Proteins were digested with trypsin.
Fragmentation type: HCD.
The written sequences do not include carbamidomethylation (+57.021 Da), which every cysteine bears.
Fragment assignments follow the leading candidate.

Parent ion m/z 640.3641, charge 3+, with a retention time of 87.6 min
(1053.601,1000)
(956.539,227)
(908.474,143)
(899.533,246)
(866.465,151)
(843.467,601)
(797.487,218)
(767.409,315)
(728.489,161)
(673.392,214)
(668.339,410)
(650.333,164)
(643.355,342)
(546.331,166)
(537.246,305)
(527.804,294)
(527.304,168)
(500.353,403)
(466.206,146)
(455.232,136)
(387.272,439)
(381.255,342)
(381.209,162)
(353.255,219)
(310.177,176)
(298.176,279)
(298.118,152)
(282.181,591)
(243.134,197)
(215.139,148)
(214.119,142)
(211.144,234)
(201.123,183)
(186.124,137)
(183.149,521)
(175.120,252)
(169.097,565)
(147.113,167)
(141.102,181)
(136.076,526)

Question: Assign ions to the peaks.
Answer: 147.113 [y1 +K], 310.177 [y2 +Y], 381.209 [y3 +A], 643.355 [y5 +YV], 843.467 [y7 +SL], 956.539 [y8 +L], 1053.601 [y9 +P], 527.304 [y9^2], 668.339 [b6], 767.409 [b7 +V], 866.465 [b8 +V], 298.118 [b2-H2O], 466.206 [b4-H2O], 537.246 [b5-H2O], 650.333 [b6-H2O], 141.102 [AP-CO internal], 169.097 [AP internal], 183.149 [PL-CO internal], 201.123 [LS internal], 211.144 [PL internal], 282.181 [PAL internal], 298.176 [PLS internal], 673.392 [PLSLYV internal], 136.076 [Y immonium]

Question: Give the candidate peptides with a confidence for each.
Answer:
1. EWAPALVVPLSLYVAYK (99%)

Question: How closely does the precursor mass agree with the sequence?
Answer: Expected m/z 640.3608; deviation +5.2 ppm.